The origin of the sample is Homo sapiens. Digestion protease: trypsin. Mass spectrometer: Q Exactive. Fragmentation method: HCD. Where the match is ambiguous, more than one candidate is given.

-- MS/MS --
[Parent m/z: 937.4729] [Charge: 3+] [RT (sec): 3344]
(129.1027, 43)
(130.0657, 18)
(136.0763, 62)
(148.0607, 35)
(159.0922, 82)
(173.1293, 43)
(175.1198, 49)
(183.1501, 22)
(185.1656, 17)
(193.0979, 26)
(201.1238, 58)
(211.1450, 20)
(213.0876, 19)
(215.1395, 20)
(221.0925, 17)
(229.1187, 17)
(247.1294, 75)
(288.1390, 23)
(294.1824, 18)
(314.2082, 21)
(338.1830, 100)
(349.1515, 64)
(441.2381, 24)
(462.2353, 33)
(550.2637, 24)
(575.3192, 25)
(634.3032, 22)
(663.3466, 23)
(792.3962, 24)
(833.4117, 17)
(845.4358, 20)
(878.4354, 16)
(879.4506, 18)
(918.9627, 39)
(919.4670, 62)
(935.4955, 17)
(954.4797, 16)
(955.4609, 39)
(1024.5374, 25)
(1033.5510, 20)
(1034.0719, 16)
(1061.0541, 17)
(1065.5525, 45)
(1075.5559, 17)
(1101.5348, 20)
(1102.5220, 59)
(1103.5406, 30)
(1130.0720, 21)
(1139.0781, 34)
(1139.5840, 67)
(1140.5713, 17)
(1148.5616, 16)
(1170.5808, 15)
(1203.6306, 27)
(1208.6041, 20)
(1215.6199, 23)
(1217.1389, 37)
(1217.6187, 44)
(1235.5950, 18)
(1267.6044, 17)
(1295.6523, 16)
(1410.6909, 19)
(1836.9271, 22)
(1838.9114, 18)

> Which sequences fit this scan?
GYQLLEEEKIVSHYFPLTEVGMVE, confident, 99%

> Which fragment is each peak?
136.0763 (immonium Y), 148.0607 (y1), 193.0979 (a2), 221.0925 (b2), 229.1187 (y2-H2O), 247.1294 (y2), 288.1390 (VGM internal), 349.1515 (b3), 441.2381 (PLTE internal), 462.2353 (b4), 575.3192 (b5), 833.4117 (b7), 845.4358 (b14²⁺), 918.9627 (b15²⁺), 919.4670 (b15²⁺ iso1), 1065.5525 (b18-H2O²⁺), 1103.5406 (y10-H2O), 1130.0720 (b19-H2O²⁺), 1139.0781 (b19²⁺), 1139.5840 (b19²⁺ iso1), 1203.6306 (b10), 1208.6041 (b21-NH3²⁺), 1295.6523 (y22²⁺), 1836.9271 (b15)

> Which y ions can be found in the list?
y1, y2 and y22.

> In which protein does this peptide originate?
Gap junction alpha-8 protein (GJA8, P48165), residues 265 to 288.